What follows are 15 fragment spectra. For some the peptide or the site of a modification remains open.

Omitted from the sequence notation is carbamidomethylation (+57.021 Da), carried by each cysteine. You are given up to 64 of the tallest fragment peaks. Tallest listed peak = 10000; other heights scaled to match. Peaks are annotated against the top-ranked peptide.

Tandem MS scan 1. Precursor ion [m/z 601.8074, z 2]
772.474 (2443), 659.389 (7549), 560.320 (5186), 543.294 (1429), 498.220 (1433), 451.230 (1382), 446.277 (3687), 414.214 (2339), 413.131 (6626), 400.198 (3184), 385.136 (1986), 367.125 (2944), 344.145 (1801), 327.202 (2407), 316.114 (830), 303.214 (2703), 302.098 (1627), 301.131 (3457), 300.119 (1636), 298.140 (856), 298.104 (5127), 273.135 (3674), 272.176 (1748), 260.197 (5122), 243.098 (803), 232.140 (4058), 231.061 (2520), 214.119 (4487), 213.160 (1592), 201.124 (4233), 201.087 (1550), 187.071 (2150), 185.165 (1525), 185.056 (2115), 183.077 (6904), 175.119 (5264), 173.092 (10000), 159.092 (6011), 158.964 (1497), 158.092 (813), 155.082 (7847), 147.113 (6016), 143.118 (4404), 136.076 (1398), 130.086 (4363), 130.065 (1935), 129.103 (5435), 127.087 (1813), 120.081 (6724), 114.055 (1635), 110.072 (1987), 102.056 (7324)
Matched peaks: 147.113 is y(1) +K; 260.197 is y(2) +L; 446.277 is y(3) +W; 560.320 is y(4) +N; 659.389 is y(5) +V; 772.474 is y(6) +I; 201.087 is b(2) +EA; 316.114 is b(3) +D; 129.103 is y(1)-H2O; 130.086 is y(1)-NH3; 543.294 is y(4)-NH3; 183.077 is b(2)-H2O; 298.104 is b(3)-H2O; 413.131 is b(4)-H2O; 102.056 is a(1); 173.092 is a(2); 185.165 is internal IV-CO; 187.071 is internal AD; 213.160 is internal IV; 214.119 is internal VN; 231.061 is internal DD; 273.135 is internal NW-CO; 301.131 is internal NW; 302.098 is internal ADD; 327.202 is internal IVN; 344.145 is internal DDI; 400.198 is internal VNW; 414.214 is internal NWL; 159.092 is imm W
Suggested sequence: EADDIVNWLK 0.99
Calculated monoisotopic mass: 1201.5979 Da
Matched intensity: 66%
Cleavages seen: 8 of 9
Measured neutral mass: 1201.600 Da

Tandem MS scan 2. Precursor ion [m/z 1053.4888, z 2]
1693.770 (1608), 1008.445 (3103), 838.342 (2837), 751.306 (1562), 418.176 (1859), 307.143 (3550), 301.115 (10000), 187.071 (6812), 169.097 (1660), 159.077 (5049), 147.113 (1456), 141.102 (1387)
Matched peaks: 147.113 is y(1) +K; 307.143 is y(2) +C; 751.306 is y(5) +WEE; 838.342 is y(6) +S; 1008.445 is y(8) +GL; 187.071 is b(2) +DA; 301.115 is b(3) +N; 418.176 is y(3)-H2O; 159.077 is a(2); 141.102 is internal PA-CO; 169.097 is internal PA
Suggested sequence: DANLPAGSMAAVGLSWEECK 0.90
Calculated monoisotopic mass: 2104.9558 Da
Matched intensity: 96%
Cleavages seen: 7 of 19
Measured neutral mass: 2104.963 Da

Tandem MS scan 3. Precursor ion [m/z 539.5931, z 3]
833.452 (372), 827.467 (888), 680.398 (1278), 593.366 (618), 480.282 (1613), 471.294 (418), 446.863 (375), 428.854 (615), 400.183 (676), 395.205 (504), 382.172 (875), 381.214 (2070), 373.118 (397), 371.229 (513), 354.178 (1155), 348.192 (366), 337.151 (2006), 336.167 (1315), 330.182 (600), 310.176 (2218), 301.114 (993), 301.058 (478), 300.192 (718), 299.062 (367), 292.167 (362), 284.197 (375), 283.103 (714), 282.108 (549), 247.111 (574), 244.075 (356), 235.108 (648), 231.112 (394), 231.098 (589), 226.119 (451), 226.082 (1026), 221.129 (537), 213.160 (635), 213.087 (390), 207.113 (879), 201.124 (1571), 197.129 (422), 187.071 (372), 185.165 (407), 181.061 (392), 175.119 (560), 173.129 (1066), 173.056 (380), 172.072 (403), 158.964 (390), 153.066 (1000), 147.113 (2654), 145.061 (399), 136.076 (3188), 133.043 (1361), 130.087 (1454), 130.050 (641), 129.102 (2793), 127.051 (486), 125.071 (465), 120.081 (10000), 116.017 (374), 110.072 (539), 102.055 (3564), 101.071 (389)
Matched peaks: 147.113 is y(1) +K; 310.176 is y(2) +Y; 381.214 is y(3) +A; 480.282 is y(4) +V; 593.366 is y(5) +L; 680.398 is y(6) +S; 827.467 is y(7) +F; 301.114 is b(3) +ENG; 400.183 is b(4) +V; 129.102 is y(1)-H2O; 130.087 is y(1)-NH3; 292.167 is y(2)-H2O; 226.082 is b(2)-H2O; 283.103 is b(3)-H2O; 382.172 is b(4)-H2O; 102.055 is a(1); 172.072 is internal NG; 173.129 is internal SL-CO; 185.165 is internal LV-CO; 201.124 is internal SL; 207.113 is internal FS-CO; 213.087 is internal TE-H2O; 213.160 is internal LV; 231.098 is internal TE; 235.108 is internal FS; 284.197 is internal LVA; 300.192 is internal SLV; 330.182 is internal FSL-H2O; 348.192 is internal FSL; 371.229 is internal SLVA; 120.081 is imm F; 133.043 is imm C(cam); 136.076 is imm Y
Suggested sequence: ENGVCTEFSLVAYK 0.99
Calculated monoisotopic mass: 1615.7552 Da
Matched intensity: 73%
Cleavages seen: 9 of 13
Measured neutral mass: 1615.757 Da

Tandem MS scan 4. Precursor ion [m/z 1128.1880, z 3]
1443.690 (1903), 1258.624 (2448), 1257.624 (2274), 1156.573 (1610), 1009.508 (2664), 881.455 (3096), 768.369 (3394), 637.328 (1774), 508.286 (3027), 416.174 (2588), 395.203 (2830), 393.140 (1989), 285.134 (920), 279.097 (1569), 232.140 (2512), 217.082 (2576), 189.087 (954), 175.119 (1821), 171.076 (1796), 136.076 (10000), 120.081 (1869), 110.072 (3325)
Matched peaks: 175.119 is y(1) +R; 232.140 is y(2) +G; 395.203 is y(3) +Y; 508.286 is y(4) +L; 637.328 is y(5) +E; 768.369 is y(6) +M; 881.455 is y(7) +L; 1009.508 is y(8) +Q; 1156.573 is y(9) +F; 1257.624 is y(10) +T; 1443.690 is y(12) +GE; 217.082 is b(2) +TD; 189.087 is a(2); 279.097 is internal DY; 285.134 is internal FH; 393.140 is internal YDN; 416.174 is internal MFH; 110.072 is imm H; 120.081 is imm F; 136.076 is imm Y; 1258.624 is y(10) 13C
Suggested sequence: TDYDNYVMFHLVNVNNGETFQLMELYGR 0.90
Calculated monoisotopic mass: 3381.5434 Da
Matched intensity: 97%
Cleavages seen: 12 of 27
Measured neutral mass: 3381.542 Da

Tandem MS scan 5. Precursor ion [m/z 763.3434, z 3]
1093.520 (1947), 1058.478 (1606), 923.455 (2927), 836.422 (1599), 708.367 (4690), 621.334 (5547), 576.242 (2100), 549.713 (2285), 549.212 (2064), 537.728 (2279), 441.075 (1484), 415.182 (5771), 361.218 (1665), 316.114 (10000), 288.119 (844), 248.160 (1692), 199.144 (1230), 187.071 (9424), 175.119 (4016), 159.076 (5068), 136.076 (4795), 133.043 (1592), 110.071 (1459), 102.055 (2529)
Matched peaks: 175.119 is y(1) +R; 361.218 is y(3) +SV; 621.334 is y(5) +PY; 708.367 is y(6) +S; 836.422 is y(7) +Q; 923.455 is y(8) +S; 187.071 is b(2) +DA; 316.114 is b(3) +E; 415.182 is b(4) +V; 1093.520 is y(10)-CH4SO; 159.076 is a(2); 288.119 is a(3); 199.144 is internal VV; 102.055 is imm E; 133.043 is imm C(cam); 136.076 is imm Y
Suggested sequence: DAEVVLCGGTESM[Oxidation]SQSPYSVR 0.90
Calculated monoisotopic mass: 2287.0097 Da
Matched intensity: 81%
Cleavages seen: 9 of 20
Measured neutral mass: 2287.008 Da

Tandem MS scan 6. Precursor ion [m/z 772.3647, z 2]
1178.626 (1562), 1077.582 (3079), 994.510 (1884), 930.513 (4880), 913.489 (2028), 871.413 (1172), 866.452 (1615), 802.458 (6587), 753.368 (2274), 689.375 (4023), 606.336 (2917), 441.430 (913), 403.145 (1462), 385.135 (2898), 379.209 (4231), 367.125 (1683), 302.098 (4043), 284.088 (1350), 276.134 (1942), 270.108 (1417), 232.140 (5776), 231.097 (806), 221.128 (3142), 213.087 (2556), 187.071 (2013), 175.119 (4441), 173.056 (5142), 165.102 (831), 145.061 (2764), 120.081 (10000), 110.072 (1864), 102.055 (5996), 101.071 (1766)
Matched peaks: 175.119 is y(1) +R; 232.140 is y(2) +G; 379.209 is y(3) +F; 606.336 is y(5) +NL; 753.368 is y(6) +M[Oxidation]; 866.452 is y(7) +L; 994.510 is y(8) +Q; 173.056 is b(2) +DG; 302.098 is b(3) +E; 403.145 is b(4) +T; 689.375 is y(6)-CH4SO; 802.458 is y(7)-CH4SO; 930.513 is y(8)-CH4SO; 1077.582 is y(9)-CH4SO; 1178.626 is y(10)-CH4SO; 284.088 is b(3)-H2O; 385.135 is b(4)-H2O; 145.061 is a(2); 187.071 is internal GE; 213.087 is internal ET-H2O; 231.097 is internal ET; 276.134 is internal FQ; 101.071 is imm Q; 102.055 is imm E; 120.081 is imm F
Suggested sequence: DGETFQLM[Oxidation]NLFGR 0.99
Calculated monoisotopic mass: 1542.7137 Da
Matched intensity: 87%
Cleavages seen: 10 of 12
Measured neutral mass: 1542.715 Da

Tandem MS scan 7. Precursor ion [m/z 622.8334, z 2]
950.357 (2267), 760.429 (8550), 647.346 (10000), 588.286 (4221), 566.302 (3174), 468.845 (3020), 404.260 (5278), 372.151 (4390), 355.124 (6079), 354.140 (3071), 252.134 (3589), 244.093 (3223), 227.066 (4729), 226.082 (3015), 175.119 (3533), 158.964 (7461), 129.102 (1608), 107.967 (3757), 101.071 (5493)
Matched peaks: 175.119 is y(1) +R; 404.260 is y(3) +TK; 647.346 is y(6) +GAD; 760.429 is y(7) +I; 244.093 is b(2) +QD; 372.151 is b(3) +Q; 226.082 is b(2)-H2O; 227.066 is b(2)-NH3; 354.140 is b(3)-H2O; 355.124 is b(3)-NH3; 101.071 is a(1)
Suggested sequence: QDQIIGADTKR 0.99
Calculated monoisotopic mass: 1243.6521 Da
Matched intensity: 66%
Cleavages seen: 6 of 10
Measured neutral mass: 1243.652 Da

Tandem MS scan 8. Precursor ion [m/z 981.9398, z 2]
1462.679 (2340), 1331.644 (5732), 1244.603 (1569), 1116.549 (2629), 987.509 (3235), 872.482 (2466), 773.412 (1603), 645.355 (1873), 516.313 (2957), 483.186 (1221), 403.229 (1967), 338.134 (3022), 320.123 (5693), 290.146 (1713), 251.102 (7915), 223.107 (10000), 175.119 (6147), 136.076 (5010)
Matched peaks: 175.119 is y(1) +R; 290.146 is y(2) +D; 403.229 is y(3) +L; 516.313 is y(4) +L; 645.355 is y(5) +E; 773.412 is y(6) +Q; 872.482 is y(7) +V; 987.509 is y(8) +D; 1116.549 is y(9) +E; 1244.603 is y(10) +Q; 1331.644 is y(11) +S; 1462.679 is y(12) +M; 251.102 is b(2) +SY; 338.134 is b(3) +S; 320.123 is b(3)-H2O; 483.186 is b(4)-H2O; 223.107 is a(2); 136.076 is imm Y
Suggested sequence: SYSYMSQEDVQELLDR 0.99
Calculated monoisotopic mass: 1961.8677 Da
Matched intensity: 100%
Cleavages seen: 14 of 15
Measured neutral mass: 1961.865 Da

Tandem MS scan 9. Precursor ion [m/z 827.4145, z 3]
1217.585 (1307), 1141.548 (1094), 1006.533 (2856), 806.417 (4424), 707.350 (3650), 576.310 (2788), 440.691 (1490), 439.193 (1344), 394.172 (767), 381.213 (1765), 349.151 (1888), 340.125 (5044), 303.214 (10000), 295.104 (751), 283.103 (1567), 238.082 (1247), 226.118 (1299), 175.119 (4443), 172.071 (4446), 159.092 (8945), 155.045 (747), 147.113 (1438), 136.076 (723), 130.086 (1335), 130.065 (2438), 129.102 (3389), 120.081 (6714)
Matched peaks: 175.119 is y(1) +R; 303.214 is y(2) +K; 576.310 is y(5) +ASD; 707.350 is y(6) +M; 806.417 is y(7) +V; 1006.533 is y(9) +SI; 172.071 is b(2) +GN; 1141.548 is b(11); 155.045 is b(2)-NH3; 120.081 is imm F; 159.092 is imm W
Suggested sequence: GNLDVDKLNGDWFSIVMASDKR 0.90
Calculated monoisotopic mass: 2479.2166 Da
Matched intensity: 64%
Cleavages seen: 8 of 21
Measured neutral mass: 2479.222 Da

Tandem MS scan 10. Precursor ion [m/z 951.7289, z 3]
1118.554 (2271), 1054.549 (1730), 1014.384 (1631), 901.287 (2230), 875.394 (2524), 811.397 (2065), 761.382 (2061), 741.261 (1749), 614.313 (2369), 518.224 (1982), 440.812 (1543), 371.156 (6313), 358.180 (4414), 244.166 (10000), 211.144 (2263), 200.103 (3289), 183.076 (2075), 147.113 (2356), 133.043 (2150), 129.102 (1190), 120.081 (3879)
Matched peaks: 147.113 is y(1) +K; 244.166 is y(2) +P; 614.313 is y(6); 761.382 is y(7) +F; 1118.554 is y(10) +PIM[Oxidation]; 200.103 is b(2) +AQ; 741.261 is b(6); 901.287 is b(7) +C; 1014.384 is b(8) +I; 129.102 is y(1)-H2O; 1054.549 is y(10)-CH4SO; 183.076 is b(2)-NH3; 211.144 is internal PI; 358.180 is internal PIM[Oxidation]; 371.156 is internal PTGD; 120.081 is imm F; 133.043 is imm C(cam)
Suggested sequence: AQCDEHCIQGDNCFPIM[Oxidation]FPTGDPK 0.90
Calculated monoisotopic mass: 2852.1663 Da
Matched intensity: 86%
Cleavages seen: 9 of 23
Measured neutral mass: 2852.165 Da

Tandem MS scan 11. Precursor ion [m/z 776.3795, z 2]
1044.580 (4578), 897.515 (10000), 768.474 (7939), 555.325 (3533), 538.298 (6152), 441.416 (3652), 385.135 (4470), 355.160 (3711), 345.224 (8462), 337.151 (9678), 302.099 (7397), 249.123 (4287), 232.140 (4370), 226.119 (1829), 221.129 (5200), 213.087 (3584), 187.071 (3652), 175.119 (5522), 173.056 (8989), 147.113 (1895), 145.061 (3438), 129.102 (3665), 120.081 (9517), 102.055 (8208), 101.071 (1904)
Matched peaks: no ion series assigned
Suggested sequence: unidentified
Measured neutral mass: 1550.744 Da

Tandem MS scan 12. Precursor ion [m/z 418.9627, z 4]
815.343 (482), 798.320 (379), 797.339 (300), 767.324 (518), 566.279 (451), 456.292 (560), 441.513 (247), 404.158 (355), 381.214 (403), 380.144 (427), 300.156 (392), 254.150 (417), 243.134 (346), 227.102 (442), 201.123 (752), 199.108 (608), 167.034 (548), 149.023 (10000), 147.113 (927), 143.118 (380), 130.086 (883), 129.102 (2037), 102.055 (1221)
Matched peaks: no ion series assigned
Suggested sequence: not identified
Measured neutral mass: 1671.822 Da

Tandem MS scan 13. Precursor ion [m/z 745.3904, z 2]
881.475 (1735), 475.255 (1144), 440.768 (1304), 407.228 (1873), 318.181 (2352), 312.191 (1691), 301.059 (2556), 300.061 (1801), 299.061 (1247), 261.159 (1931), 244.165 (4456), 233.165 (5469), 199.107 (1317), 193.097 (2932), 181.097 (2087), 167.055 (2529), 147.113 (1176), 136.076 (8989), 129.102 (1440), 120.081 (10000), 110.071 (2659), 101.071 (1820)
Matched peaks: 147.113 is y(1) +K; 244.165 is y(2) +P; 407.228 is y(3) +Y; 881.475 is y(7); 261.159 is b(2) +LF; 318.181 is b(3) +G; 129.102 is y(1)-H2O; 233.165 is a(2); 181.097 is internal PT-H2O; 199.107 is internal PT; 312.191 is internal PTI; 475.255 is internal PTIY; 101.071 is imm Q; 120.081 is imm F; 136.076 is imm Y
Suggested sequence: LFGYQPTIYYPK 0.95
Calculated monoisotopic mass: 1488.7653 Da
Matched intensity: 76%
Cleavages seen: 6 of 11
Measured neutral mass: 1488.766 Da

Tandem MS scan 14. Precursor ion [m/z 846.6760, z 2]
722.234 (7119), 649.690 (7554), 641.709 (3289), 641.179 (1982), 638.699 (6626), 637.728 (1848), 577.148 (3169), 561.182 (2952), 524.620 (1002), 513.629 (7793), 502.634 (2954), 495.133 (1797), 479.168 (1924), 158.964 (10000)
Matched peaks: no ion series assigned
Suggested sequence: no confident match
Measured neutral mass: 1691.337 Da

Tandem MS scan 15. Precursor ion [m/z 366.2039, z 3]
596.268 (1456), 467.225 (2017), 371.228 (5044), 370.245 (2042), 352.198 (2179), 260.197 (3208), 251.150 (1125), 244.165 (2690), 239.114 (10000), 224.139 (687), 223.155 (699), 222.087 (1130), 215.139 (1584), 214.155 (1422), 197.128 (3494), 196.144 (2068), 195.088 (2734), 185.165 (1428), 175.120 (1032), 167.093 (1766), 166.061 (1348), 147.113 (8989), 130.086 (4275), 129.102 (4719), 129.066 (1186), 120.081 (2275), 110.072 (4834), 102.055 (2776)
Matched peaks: no ion series assigned
Suggested sequence: no reliable match
Measured neutral mass: 1095.590 Da

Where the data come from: The origin of the sample is Rattus norvegicus. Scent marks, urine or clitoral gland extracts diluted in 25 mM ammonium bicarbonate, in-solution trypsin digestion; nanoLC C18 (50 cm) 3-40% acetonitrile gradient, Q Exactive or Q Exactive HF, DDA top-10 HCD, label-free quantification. Protease: trypsin.